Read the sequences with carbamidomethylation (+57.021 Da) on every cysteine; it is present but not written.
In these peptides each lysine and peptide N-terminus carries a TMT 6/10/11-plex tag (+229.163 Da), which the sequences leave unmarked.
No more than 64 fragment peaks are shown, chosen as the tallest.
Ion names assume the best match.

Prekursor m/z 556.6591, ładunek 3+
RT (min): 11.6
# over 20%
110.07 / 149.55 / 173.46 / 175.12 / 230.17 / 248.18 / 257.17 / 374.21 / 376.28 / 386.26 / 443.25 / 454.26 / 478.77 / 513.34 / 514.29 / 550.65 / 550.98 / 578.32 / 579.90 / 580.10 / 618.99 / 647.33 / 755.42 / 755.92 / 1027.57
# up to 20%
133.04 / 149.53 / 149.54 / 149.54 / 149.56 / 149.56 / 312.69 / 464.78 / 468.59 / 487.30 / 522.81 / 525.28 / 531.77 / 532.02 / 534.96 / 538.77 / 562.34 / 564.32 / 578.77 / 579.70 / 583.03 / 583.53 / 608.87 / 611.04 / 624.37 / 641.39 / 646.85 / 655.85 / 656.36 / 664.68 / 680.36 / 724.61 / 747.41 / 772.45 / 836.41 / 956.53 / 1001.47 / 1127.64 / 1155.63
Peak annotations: {"y1": 376.28, "y2": 513.34, "y2 2+": 257.17, "y3": 641.39, "b5 2+": 443.25, "b6": 956.53, "b6 2+": 478.77, "b7": 1027.57, "b7 2+": 514.29, "b8": 1155.63, "b8 2+": 578.32, "b9 2+": 646.85, "y3-NH3": 624.37, "y3-NH3 2+": 312.69, "a8": 1127.64, "parent-H2O 3+": 550.65, "parent-NH3 3+": 550.98, "immonium H": 110.07, "tag ion": 230.17}
Candidates, best first:
* RLEEQAAQHK (prob. 99%)
Modified residues: only the fixed ones
Chemical formula: C66[13C]8H124N20[15N]2O21
Error: +2.0 ppm
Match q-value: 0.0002
Protein match: Plectin (PLEC, Q15149)
Location: 2016-2025
Protein's organism: Homo sapiens
Precursor neutral mass: 1666.955 Da
Residues whose order the peaks leave open: R1-Q5

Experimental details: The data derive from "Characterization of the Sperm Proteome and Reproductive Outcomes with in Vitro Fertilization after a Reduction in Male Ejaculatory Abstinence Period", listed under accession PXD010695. The sample comes from Homo sapiens. Experimental condition: material: sperm from semen; clinical group: normal. Peptides were produced with trypsin as the protease. How were the spectra acquired? On Orbitrap Fusion, using HCD.